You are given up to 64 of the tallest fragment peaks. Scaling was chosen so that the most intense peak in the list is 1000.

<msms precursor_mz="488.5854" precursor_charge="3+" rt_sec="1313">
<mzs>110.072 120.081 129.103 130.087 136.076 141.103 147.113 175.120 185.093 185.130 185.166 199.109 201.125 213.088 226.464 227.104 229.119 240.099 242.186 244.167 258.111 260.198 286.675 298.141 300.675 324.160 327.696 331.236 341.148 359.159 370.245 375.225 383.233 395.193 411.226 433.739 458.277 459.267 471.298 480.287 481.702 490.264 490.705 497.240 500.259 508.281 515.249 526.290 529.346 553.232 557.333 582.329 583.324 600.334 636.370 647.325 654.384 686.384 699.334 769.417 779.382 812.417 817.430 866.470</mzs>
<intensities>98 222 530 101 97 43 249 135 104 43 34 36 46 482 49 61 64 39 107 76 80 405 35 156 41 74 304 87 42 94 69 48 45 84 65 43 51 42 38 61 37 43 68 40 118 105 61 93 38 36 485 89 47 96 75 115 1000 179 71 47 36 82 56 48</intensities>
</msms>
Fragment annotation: 175.120 = y1 +R; 500.259 = y4 +STH; 647.325 = y5 +F; 458.277 = b4; 557.333 = b5 +V; 686.384 = b6 +E; 817.430 = b7 +M; 529.346 = a5; 110.072 = immonium H; 120.081 = immonium F
What it could be:
1) RITSVEMFSTHR, 0.99
Theoretical neutral mass: 1462.7351 Da
Share of listed intensity explained: 20%
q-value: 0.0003
Measured neutral mass: 1462.734 Da
Stretches of unproven order: R1-S4, S9-H11
Probable second peptide in the scan: LKQETPDPPEALK (3+), giving 147.113 = y1; 242.186 = b2; 260.198 = y2; 331.236 = y3; 370.245 = b3; 600.334 = b5; 654.384 = y6; 769.417 = y7; 812.417 = b7; 866.470 = y8

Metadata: For digestion, trypsin was used. Frag. method: HCD.